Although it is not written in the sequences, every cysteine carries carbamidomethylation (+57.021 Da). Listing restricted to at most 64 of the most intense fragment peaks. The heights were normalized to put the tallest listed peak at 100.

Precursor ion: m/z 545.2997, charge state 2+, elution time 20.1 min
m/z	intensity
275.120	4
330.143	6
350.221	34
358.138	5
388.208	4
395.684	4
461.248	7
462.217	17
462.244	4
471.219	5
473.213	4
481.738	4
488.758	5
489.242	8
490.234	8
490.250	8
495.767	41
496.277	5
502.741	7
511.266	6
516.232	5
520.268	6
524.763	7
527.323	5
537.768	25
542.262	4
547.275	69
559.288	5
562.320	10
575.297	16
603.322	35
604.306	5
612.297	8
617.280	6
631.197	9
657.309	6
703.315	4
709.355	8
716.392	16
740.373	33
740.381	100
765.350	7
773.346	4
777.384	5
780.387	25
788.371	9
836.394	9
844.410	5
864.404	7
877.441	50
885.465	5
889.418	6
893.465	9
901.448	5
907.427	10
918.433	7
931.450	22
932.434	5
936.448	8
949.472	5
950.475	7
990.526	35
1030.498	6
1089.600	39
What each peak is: 562.32: y5, 709.36: y6 +M[Oxidation], 780.39: y7 +A, 893.47: y8 +I, 990.53: y9 +P, 495.77: y9(2+), 844.41: b8, 716.39: y7-CH4SO, 1089.60: p
Best match: VPIAM[Oxidation]SQTVK [99%]
Modifications: oxidation on M5
Calculated monoisotopic mass: 1088.5900 Da
Precursor mass error: -4.7 ppm
Share of listed intensity explained: 22%
Backbone bonds with an ion: 6 of 9
Measured neutral mass: 1088.585 Da

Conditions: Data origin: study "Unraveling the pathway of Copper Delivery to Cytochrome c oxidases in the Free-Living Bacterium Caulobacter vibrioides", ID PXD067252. In terms of species, the sample is from Caulobacter vibrioides NA1000. Sample conditions: strain: NA1000; material: whole cells. Protein digestion was performed with trypsin. Mass spectrometer used: timsTOF Pro.